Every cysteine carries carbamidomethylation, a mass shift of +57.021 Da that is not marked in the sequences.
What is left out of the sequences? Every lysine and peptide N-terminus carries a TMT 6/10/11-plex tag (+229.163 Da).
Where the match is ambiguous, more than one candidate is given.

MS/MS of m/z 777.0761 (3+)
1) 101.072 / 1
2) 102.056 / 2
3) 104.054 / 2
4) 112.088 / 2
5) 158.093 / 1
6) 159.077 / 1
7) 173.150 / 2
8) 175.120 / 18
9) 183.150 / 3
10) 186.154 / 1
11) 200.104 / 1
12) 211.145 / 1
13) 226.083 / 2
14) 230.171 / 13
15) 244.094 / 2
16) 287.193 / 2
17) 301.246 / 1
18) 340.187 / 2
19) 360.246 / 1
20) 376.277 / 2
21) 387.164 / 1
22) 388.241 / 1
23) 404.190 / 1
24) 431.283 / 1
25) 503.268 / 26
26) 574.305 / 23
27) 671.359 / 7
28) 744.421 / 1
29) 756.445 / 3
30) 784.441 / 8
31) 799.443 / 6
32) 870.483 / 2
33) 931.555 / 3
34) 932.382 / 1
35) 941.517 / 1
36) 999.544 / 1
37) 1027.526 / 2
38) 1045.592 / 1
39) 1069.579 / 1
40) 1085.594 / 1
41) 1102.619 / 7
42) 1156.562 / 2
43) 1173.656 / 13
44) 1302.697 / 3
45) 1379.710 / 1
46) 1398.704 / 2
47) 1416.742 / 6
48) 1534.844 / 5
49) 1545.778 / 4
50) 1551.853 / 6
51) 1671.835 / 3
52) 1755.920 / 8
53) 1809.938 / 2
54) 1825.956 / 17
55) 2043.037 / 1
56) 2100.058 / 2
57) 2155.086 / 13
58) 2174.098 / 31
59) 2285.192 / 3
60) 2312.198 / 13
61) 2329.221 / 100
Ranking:
- GTDAPIENEAGNGLKNDR (firm)
Modified residues: only the fixed ones
Elemental formula: C91[13C]8H163N27[15N]2O35
Theoretical neutral mass: 2328.2075 Da
Explained intensity: 69%
Backbone bonds with an ion: 14 of 17
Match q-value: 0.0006
Residues whose order the peaks leave open: G13-K15, N16-D17
Annotated peaks: 102.056 [immonium E]; 112.088 [immonium R-NH3]; 158.093 [y1-NH3]; 175.120 [y1]; 183.150 [PI-CO internal]; 211.145 [PI internal]; 226.083 [EN-H2O internal]; 230.171 [whole tag]; 244.094 [EN internal]; 287.193 [b1]; 340.187 [PIE internal]; 360.246 [a2]; 387.164 [y3-NH3]; 388.241 [b2]; 404.190 [y3]; 503.268 [b3]; 574.305 [b4]; 671.359 [b5]; 744.421 [y4-NH3]; 756.445 [a6]; 784.441 [b6]; 931.555 [y6]; 1027.526 [b8]; 1045.592 [y7]; 1085.594 [y8-NH3]; 1102.619 [y8]; 1156.562 [b9]; 1173.656 [y9]; 1302.697 [y10]; 1416.742 [y11]; 1545.778 [y12]; 1755.920 [y14]; 1809.938 [y15-NH3]; 2043.037 [y17]; 2329.221 [prec]

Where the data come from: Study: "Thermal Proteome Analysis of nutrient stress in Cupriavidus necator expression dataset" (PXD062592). Organism: Cupriavidus necator H16. Conditions of this sample: strain: H16; material: cells. Enzymatic digestion was performed using trypsin. Instrument = Q Exactive. Fragment m/z values are singly charged equivalents where a charge could be assigned, and as recorded otherwise.